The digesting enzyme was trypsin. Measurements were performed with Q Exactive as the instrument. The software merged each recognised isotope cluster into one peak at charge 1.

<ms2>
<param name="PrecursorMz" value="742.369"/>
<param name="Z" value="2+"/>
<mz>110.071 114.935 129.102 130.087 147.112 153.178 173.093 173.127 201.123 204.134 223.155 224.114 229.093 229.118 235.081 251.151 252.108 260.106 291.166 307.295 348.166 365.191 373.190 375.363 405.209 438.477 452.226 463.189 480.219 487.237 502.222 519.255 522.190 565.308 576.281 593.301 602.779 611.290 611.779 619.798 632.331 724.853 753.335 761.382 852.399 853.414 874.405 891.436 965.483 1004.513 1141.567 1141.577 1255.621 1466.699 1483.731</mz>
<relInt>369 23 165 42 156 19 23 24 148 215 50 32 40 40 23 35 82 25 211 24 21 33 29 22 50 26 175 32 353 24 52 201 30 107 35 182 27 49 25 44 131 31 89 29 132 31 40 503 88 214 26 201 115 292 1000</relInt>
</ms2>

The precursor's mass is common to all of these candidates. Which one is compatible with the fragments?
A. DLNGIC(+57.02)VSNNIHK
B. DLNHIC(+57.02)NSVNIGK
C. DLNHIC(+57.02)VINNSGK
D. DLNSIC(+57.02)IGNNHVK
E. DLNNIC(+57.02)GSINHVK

C, sequence DLNHIC(+57.02)VINNSGK. Match counts for b and y ions: 4 for A, 10 for B, 16 for C, 4 for D and 4 for E.

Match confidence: high
Fragment matches: {"147.112": "y1 +K", "204.134": "y2 +G", "291.166": "y3 +S", "405.209": "y4 +N", "519.255": "y5 +N", "632.331": "y6 +I", "891.436": "y8 +C(+57.02)V", "1004.513": "y9 +I", "1141.577": "y10 +H", "1255.621": "y11 +N", "229.118": "b2 +DL", "480.219": "b4 +NH", "593.301": "b5 +I", "753.335": "b6 +C(+57.02)", "852.399": "b7 +V", "965.483": "b8 +I", "129.102": "y1-H2O", "130.087": "y1-NH3", "502.222": "y5-NH3", "874.405": "y8-NH3", "619.798": "y11-NH3(2+)", "463.189": "b4-NH3", "576.281": "b5-NH3", "201.123": "a2", "452.226": "a4", "565.308": "a5", "1483.731": "parent", "223.155": "int(HI-CO)", "224.114": "int(NH-CO)", "229.093": "int(NN)", "251.151": "int(HI)", "252.108": "int(NH)", "260.106": "int(C(+57.02)V)", "365.191": "int(LNH)", "373.190": "int(IC(+57.02)V)", "110.071": "imm(H)"}